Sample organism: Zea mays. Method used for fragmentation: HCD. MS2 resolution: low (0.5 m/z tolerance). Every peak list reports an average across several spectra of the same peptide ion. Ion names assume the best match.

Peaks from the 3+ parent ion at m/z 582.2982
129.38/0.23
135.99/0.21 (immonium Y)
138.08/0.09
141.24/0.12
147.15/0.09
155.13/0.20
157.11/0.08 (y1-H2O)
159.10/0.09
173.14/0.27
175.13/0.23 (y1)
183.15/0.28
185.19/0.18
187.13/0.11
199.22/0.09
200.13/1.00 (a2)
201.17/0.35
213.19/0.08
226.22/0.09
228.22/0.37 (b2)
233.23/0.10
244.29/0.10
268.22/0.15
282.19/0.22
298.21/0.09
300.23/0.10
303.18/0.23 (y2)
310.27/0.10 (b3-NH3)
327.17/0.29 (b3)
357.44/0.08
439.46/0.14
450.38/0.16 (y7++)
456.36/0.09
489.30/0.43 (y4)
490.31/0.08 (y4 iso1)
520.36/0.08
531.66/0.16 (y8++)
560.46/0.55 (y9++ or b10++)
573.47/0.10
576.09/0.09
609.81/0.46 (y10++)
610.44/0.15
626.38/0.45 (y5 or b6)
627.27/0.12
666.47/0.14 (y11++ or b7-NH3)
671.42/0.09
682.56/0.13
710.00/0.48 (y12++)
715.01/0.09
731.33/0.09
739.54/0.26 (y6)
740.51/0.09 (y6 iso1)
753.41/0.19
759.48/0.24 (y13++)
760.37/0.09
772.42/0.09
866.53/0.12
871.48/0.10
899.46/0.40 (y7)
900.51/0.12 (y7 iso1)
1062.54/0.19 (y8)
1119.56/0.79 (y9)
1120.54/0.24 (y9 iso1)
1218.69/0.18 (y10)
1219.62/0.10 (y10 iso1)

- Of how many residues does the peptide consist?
  Peptide length = 15 residues.

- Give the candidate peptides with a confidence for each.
  NLVSLVGYC(+57.02)LHGEQR (99%)

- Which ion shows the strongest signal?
  The signal at m/z 200.13 corresponds to a2, namely the first 2 residues (NL), charge 1+, minus CO.

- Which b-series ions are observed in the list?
  b2 and b3.